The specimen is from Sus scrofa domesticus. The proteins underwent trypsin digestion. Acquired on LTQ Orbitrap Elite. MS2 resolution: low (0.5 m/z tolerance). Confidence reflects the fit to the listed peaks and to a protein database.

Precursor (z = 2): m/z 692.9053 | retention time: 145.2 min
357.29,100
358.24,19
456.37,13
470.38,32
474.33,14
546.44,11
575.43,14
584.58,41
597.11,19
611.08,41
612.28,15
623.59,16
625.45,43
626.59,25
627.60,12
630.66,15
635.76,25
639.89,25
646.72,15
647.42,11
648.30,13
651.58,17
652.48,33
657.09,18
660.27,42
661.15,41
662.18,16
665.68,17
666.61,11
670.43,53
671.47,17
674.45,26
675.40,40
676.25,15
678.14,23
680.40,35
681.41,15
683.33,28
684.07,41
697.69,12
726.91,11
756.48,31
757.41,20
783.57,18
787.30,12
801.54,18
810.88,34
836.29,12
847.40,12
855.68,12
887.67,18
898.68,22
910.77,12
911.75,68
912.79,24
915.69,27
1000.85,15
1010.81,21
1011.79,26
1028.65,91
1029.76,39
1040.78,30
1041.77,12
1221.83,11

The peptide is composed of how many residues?
13 residues long.

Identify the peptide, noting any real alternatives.
SSGLETLLNIPIK (very strong)

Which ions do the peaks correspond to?
y3 = 357.29, y3 iso1 = 358.24, b5-H2O = 456.37, y4 = 470.38, b5 = 474.33, b6 = 575.43, y5 = 584.58, b7-H2O = 670.43, b7-H2O iso1 = 671.47, parent-H2O++ = 684.07, y6 = 697.69, b8-H2O = 783.57, b8 = 801.54, y7 = 810.88, b9-NH3 = 898.68, y8 = 911.75, y8 iso1 = 912.79, b9 = 915.69, b10-H2O = 1010.81, b10 = 1028.65, b10 iso1 = 1029.76, y9 = 1040.78, y9 iso1 = 1041.77, b12-NH3 = 1221.83

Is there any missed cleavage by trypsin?
Zero missed sites.

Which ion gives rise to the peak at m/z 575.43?
m/z 575.43, ion b6, the first 6 residues (SSGLET), charge 1+.

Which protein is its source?
Desmoplakin (A0A480EUM4), residues 978 to 990 (not unique: other genes encoding it, 5).